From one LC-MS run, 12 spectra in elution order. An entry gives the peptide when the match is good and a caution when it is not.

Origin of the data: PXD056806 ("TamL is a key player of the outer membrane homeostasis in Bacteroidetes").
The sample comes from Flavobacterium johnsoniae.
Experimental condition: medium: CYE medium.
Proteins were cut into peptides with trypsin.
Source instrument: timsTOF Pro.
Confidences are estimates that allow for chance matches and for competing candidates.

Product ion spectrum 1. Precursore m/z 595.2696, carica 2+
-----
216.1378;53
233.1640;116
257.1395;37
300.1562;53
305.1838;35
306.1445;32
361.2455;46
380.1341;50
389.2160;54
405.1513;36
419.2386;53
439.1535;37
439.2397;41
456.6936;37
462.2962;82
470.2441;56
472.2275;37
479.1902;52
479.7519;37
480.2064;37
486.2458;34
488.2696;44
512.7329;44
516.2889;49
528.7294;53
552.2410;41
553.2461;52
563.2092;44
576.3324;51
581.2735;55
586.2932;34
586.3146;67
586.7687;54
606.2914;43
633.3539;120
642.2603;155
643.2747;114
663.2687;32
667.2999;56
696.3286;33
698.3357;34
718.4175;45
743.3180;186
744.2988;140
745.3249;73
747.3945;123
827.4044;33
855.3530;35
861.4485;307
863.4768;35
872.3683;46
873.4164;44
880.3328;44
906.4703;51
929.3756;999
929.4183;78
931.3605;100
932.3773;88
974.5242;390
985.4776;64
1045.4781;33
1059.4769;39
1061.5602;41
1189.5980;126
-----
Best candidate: FIGETGYC[+57.0215]SR
Confidence: probable
Close rivals: none in contention
Modified residues: carbamidomethylation on C8 | Backbone bonds with an ion: 4 of 9
Fragment assignments: 233.1640 (a2) | 300.1562 (internal IGE) | 405.1513 (y3-NH3) | 512.7329 (y9-H2O^2) | 642.2603 (y5) | 743.3180 (y6) | 872.3683 (y7) | 929.3756 (y8)
Probably mixed in: TILNNGNTITK/2 at m/z 594.83, with 361.2455 (y3) | 576.3324 (y5) | 633.3539 (y6) | 747.3945 (y7) | 861.4485 (y8) | 974.5242 (y9)

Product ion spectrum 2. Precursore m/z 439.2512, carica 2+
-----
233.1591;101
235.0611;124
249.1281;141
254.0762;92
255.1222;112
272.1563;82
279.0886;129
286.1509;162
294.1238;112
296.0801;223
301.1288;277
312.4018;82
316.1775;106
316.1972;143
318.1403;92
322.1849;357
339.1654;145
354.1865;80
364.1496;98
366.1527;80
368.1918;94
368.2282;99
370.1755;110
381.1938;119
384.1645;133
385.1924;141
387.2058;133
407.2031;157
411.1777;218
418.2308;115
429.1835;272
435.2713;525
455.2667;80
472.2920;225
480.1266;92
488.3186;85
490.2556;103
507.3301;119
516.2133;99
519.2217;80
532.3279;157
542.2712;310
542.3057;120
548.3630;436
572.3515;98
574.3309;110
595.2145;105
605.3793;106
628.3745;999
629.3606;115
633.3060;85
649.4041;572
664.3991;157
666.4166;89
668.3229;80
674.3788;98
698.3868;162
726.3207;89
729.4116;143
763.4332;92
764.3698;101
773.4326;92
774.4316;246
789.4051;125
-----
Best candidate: NNTLLFR
Confidence: secure
Close rivals: none in contention
Modified residues: none | Backbone bonds with an ion: 5 of 6 | Protein: Outer membrane receptor proteins, mostly Fe transport (SAMN05444388_102258, A0A1M5IUG1)
Fragment assignments: 316.1972 (y5-H2O^2) | 322.1849 (y2) | 435.2713 (y3) | 548.3630 (y4) | 649.4041 (y5) | 763.4332 (y6)

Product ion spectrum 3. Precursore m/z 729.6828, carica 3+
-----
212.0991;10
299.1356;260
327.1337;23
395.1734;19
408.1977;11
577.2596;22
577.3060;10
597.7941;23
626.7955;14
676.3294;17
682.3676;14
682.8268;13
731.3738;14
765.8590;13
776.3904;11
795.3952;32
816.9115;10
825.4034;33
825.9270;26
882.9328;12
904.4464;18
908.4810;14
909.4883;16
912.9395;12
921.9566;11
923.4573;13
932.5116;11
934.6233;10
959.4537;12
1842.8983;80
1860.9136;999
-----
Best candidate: YYPNTSYDKFINSFDGKK
Confidence: probable
Close rivals: none in contention
Modified residues: none | Backbone bonds with an ion: 5 of 17
Fragment assignments: 299.1356 (a2) | 327.1337 (b2) | 577.3060 (y5-NH3) | 731.3738 (y12^2) | 795.3952 (y7) | 816.9115 (y14-NH3^2) | 825.4034 (y14^2) | 908.4810 (y8) | 909.4883 (y8 13C) | 921.9566 (y16-H2O^2) | 1842.8983 (y16-H2O) | 1860.9136 (y16)

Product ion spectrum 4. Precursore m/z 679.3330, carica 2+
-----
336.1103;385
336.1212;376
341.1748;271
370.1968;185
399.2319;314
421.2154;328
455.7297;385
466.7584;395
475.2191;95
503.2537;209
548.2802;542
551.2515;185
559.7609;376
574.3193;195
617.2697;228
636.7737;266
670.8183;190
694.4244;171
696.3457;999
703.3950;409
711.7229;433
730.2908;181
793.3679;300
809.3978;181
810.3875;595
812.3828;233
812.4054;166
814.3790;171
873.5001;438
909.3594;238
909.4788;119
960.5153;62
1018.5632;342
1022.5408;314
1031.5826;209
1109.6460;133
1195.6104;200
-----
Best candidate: YGDLVNFYPNR
Confidence: probable
Close rivals: none in contention
Modified residues: none | Backbone bonds with an ion: 4 of 10
Fragment assignments: 336.1212 (b3) | 503.2537 (y8-NH3^2) | 548.2802 (b5) | 670.8183 (precursor-NH3^2) | 696.3457 (y5) | 793.3679 (y6-NH3) | 809.3978 (b7) | 810.3875 (y6) | 1022.5408 (y8)

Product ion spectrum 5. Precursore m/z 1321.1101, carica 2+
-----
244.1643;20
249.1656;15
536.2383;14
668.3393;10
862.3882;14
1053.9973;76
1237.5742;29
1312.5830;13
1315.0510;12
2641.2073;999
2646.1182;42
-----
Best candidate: YSGIDPEVEQGGTAPGVDSNNFYPK
Confidence: uncertain
Close rivals: none in contention
Fragment assignments: 244.1643 (y2) | 536.2383 (b5) | 668.3393 (y5) | 1237.5742 (y11) | 1312.5830 (precursor-NH3^2) | 2641.2073 (precursor)

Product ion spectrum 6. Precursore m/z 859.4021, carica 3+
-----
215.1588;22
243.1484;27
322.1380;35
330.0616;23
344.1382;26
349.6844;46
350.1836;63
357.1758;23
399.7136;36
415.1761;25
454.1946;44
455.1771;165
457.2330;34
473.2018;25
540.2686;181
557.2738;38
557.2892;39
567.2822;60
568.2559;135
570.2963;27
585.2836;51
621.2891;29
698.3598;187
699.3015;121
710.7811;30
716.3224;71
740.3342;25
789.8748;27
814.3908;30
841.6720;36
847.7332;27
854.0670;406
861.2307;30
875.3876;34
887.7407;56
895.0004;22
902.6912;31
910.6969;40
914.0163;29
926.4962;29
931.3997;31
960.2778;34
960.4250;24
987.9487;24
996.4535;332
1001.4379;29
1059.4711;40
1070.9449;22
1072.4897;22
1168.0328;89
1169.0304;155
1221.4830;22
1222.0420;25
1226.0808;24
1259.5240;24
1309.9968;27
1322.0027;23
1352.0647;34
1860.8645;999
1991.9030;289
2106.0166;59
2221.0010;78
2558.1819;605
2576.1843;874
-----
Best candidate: QLDDIMPANVNTEMSNHYNITR
Confidence: probable
Close rivals: none in contention
Modified residues: none | Backbone bonds with an ion: 6 of 21
Fragment assignments: 243.1484 (y4-H2O^2) | 357.1758 (b3) | 454.1946 (b4-H2O) | 455.1771 (b4-NH3) | 557.2892 (a5) | 567.2822 (b5-H2O) | 568.2559 (b5-NH3) | 585.2836 (b5) | 699.3015 (b6-NH3) | 716.3224 (b6) | 740.3342 (y12^2) | 789.8748 (y13^2) | 987.9487 (y17-NH3^2) | 996.4535 (y17^2) | 1168.0328 (y20^2) | 1860.8645 (y16) | 1991.9030 (y17) | 2576.1843 (precursor)

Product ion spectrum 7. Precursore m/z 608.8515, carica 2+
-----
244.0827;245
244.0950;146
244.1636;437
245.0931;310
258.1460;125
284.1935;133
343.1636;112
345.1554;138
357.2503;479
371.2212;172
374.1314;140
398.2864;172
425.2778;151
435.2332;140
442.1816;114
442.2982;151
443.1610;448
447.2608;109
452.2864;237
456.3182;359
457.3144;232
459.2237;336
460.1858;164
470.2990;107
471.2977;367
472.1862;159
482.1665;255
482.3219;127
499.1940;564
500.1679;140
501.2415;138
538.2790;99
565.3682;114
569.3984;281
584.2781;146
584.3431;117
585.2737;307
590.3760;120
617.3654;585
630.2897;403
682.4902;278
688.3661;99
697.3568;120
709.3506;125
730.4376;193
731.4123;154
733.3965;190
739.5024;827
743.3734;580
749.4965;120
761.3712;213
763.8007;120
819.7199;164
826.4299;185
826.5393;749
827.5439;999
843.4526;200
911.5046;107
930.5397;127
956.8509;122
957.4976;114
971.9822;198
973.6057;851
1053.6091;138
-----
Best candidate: ENFSGLIVIPK
Confidence: secure
Close rivals: none in contention
Modified residues: none | Backbone bonds with an ion: 8 of 10
Fragment assignments: 244.0950 (b2) | 244.1636 (y2) | 258.1460 (internal SGL) | 357.2503 (y3) | 374.1314 (b3-NH3) | 456.3182 (y4) | 460.1858 (b4-H2O) | 569.3984 (y5) | 630.2897 (b6-H2O) | 682.4902 (y6) | 739.5024 (y7) | 743.3734 (b7-H2O) | 761.3712 (b7) | 826.5393 (y8) | 973.6057 (y9)

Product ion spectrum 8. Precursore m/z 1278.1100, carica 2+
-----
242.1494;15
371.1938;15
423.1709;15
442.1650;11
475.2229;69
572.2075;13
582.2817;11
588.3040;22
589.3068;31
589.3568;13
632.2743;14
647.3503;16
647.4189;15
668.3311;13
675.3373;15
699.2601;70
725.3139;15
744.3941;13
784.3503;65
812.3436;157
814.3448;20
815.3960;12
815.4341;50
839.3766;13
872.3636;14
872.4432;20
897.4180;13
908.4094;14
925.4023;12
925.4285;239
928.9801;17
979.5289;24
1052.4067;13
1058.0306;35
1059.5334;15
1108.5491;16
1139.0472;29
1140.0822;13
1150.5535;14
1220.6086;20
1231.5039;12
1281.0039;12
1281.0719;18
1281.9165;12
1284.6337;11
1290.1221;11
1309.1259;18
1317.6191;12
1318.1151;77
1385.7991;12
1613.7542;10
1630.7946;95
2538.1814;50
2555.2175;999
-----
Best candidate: DYYEQLLPAGGNAGQYAGVLGDQR
Confidence: probable
Close rivals: none in contention
Modified residues: none | Backbone bonds with an ion: 11 of 23
Fragment assignments: 371.1938 (internal EQL) | 442.1650 (b3) | 475.2229 (y4) | 588.3040 (y5) | 699.2601 (b5) | 744.3941 (y7) | 784.3503 (a6) | 812.3436 (b6) | 815.4341 (y8) | 872.4432 (y18^2) | 908.4094 (b7-NH3) | 925.4285 (b7) | 928.9801 (y19^2) | 1139.0472 (y22^2) | 1150.5535 (b10) | 1220.6086 (y23^2) | 1613.7542 (y17-NH3) | 1630.7946 (y17) | 2555.2175 (precursor)

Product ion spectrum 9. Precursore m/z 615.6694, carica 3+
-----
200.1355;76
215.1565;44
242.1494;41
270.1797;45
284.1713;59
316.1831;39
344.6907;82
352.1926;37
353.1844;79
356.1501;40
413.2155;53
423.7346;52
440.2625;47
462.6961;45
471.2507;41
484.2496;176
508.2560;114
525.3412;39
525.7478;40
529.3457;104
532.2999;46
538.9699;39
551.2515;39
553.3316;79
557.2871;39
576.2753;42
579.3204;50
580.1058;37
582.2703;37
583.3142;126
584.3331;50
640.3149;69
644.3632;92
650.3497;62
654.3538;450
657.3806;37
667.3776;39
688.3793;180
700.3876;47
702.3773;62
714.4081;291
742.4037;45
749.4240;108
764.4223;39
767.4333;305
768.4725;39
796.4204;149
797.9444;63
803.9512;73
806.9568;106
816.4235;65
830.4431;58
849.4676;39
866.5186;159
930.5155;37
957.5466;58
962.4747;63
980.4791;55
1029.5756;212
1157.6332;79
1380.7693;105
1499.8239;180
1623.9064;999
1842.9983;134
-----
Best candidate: MTITQLQYVLAVAEHK
Confidence: secure
Close rivals: none in contention
Modified residues: none | Backbone bonds with an ion: 11 of 15
Fragment assignments: 242.1494 (internal QL) | 284.1713 (y2) | 413.2155 (y3) | 484.2496 (y4) | 579.3204 (y10^2) | 583.3142 (y5) | 654.3538 (y6) | 688.3793 (b6) | 749.4240 (y7-H2O) | 767.4333 (y7) | 797.9444 (y14-H2O^2) | 806.9568 (y14^2) | 816.4235 (b7) | 849.4676 (y8-NH3) | 866.5186 (y8) | 962.4747 (b8-NH3) | 1029.5756 (y9) | 1157.6332 (y10) | 1380.7693 (y12-H2O) | 1499.8239 (y13)

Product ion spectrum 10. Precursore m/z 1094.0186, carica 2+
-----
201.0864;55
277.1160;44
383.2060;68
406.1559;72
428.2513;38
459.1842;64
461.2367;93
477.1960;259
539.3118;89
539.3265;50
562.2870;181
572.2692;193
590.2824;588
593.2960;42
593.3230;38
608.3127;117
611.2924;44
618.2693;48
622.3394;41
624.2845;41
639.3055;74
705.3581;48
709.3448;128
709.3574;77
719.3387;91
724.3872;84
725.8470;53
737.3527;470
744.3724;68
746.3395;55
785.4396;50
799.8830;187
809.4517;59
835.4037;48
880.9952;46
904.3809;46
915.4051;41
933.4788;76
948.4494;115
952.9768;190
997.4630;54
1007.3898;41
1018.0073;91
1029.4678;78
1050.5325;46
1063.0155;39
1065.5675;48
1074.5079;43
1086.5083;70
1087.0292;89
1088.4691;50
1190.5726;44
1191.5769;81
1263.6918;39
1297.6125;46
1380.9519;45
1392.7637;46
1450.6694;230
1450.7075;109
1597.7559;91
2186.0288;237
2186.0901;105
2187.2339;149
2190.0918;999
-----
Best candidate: EFEALFPYEINENPFAEK
Confidence: probable
Close rivals: none in contention
Modified residues: none | Backbone bonds with an ion: 8 of 17 | Protein: Alpha-2-macroglobulin family protein (SAMN05444388_103406, A0A1M5LCA2)
Fragment assignments: 277.1160 (b2) | 406.1559 (b3) | 459.1842 (b4-H2O) | 461.2367 (internal FEAL) | 477.1960 (b4) | 562.2870 (a5) | 572.2692 (b5-H2O) | 590.2824 (b5) | 705.3581 (y6) | 709.3574 (a6) | 719.3387 (b6-H2O) | 725.8470 (y12^2) | 737.3527 (b6) | 746.3395 (internal PYEINE) | 948.4494 (y8) | 997.4630 (b8) | 1190.5726 (y10) | 1450.6694 (y12) | 1597.7559 (y13)

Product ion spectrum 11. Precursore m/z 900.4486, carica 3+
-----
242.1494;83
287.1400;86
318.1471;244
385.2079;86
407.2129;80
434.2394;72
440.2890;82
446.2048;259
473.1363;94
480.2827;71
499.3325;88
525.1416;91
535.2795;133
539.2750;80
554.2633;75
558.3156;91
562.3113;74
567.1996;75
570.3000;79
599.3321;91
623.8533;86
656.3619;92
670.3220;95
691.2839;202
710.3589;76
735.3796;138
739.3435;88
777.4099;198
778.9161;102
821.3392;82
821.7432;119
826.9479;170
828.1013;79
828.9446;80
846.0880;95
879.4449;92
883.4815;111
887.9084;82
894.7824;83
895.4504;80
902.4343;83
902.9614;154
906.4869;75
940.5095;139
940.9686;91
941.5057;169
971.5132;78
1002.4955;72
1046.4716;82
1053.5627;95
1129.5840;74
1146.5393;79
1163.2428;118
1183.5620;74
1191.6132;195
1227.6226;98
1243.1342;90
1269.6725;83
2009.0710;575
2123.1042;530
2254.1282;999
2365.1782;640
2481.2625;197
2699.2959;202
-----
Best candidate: SMVQMNENIVGLDAAILMHPTTWK
Confidence: secure
Close rivals: none in contention
Modified residues: none | Backbone bonds with an ion: 13 of 23 | Protein: Glycine--tRNA ligase (glyQS, A0A1M5RV21)
Fragment assignments: 318.1471 (b3) | 385.2079 (y6^2) | 434.2394 (y3) | 446.2048 (b4) | 535.2795 (y4) | 599.3321 (y10^2) | 691.2839 (b6) | 777.4099 (y14^2) | 826.9479 (y15^2) | 883.4815 (y16^2) | 894.7824 (precursor-NH3^3) | 940.5095 (y17^2) | 1146.5393 (b10) | 1191.6132 (y21^2) | 2009.0710 (y18) | 2123.1042 (y19) | 2254.1282 (y20) | 2365.1782 (y21-NH3) | 2481.2625 (y22)

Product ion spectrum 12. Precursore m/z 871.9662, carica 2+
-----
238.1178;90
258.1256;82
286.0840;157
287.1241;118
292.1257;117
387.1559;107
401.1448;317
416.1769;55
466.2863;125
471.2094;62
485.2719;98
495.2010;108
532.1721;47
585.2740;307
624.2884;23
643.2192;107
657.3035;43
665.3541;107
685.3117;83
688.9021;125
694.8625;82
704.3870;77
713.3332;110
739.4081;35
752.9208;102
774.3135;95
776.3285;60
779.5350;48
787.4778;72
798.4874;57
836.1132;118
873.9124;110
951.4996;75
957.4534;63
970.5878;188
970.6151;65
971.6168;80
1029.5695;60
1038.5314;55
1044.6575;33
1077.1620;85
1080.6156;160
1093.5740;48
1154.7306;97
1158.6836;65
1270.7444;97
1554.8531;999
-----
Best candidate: GMPGMDAIALLENLGLK
Confidence: probable
Close rivals: none in contention
Modified residues: none | Backbone bonds with an ion: 4 of 16 | Protein: Cell division protein FtsI (Penicillin-binding protein 3) (SAMN05444388_10195, A0A1M5FTV0)
Fragment assignments: 258.1256 (a3) | 585.2740 (internal PGMDAI) | 957.4534 (b10) | 970.5878 (y9) | 1154.7306 (y11) | 1554.8531 (y15)